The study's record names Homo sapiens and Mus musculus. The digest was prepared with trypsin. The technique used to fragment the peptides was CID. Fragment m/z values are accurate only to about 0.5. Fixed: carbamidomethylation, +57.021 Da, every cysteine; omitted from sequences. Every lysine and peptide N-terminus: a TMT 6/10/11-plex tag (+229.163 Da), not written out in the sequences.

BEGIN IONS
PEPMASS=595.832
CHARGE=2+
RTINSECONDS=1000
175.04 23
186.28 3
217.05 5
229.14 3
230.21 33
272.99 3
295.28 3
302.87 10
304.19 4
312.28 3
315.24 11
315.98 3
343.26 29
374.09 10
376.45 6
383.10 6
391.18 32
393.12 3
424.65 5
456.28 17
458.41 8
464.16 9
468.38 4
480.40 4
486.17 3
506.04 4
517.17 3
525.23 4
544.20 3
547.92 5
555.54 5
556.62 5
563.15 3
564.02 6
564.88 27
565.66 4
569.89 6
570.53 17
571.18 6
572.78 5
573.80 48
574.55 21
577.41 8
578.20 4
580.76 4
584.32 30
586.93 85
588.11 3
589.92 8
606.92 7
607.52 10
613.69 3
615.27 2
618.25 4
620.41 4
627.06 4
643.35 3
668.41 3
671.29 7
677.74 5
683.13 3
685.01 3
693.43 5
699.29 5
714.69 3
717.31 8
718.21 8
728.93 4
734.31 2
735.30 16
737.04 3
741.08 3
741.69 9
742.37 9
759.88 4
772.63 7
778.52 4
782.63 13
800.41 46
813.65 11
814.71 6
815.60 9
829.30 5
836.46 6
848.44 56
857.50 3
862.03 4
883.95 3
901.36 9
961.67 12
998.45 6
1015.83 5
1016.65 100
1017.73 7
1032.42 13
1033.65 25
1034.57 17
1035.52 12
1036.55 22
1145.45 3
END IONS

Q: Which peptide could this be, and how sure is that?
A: ILQSETDR - confident

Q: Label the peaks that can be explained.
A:
y(1): 175.04
y(3): 391.18
y(6): 735.30
y(7): 848.44
b(1): 343.26
b(2): 456.28
b(3): 584.32
b(5): 800.41
b(6): 901.36
b(7): 1016.65
y(3)-17: 374.09
y(6)-18: 717.31
b(7)-18: 998.45
a(1): 315.24
prec-18(2+): 586.93
b(7) iso1: 1017.73

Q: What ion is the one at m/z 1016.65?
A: m/z 1016.65 is labelled b(7), which refers to the first 7 residues (ILQSETD), charge 1+.

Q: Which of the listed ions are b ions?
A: b1, b2, b3, b5, b6 and b7.